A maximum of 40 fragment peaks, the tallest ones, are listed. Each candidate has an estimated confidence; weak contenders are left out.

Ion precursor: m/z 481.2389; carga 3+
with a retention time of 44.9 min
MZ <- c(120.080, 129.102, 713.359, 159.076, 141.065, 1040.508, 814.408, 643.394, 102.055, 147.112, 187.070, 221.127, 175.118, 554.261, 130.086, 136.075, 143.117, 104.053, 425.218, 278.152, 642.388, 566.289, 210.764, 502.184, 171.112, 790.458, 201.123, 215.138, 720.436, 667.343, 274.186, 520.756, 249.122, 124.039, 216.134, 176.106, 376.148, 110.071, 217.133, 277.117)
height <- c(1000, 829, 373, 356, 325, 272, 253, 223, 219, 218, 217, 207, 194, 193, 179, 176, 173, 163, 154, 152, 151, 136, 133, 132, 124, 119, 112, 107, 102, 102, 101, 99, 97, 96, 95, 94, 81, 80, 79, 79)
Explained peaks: 147.112 [y1]; 278.152 [y2]; 425.218 [y3]; 554.261 [y4]; 667.343 [y5]; 814.408 [y6]; 1040.508 [y8]; 520.756 [y8++]; 187.070 [b2]; 129.102 [y1-H2O]; 130.086 [y1-NH3]; 159.076 [a2]; 216.134 [int. SK]; 249.122 [int. EF-CO]; 277.117 [int. EF]; 102.055 [imm(E)]; 104.053 [imm(M)]; 120.080 [imm(F)]
Peptide: GESKPEFIEFMK
Assignment confidence: confident
Modified residues: none | Elemental formula: C66H100N14O20S | Calculated mass: 1440.6959 Da | Precursor error: -0.7 ppm | Backbone bonds with an ion: 8 of 11 | Observed mass: 1440.695 Da

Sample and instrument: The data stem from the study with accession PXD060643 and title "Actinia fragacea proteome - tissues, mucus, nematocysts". Species sampled: Actinia fragacea. Sample details: extract: SDT buffer protein extract, trypsin digest. Digestion protease: trypsin. The measurements were made on Q Exactive HF.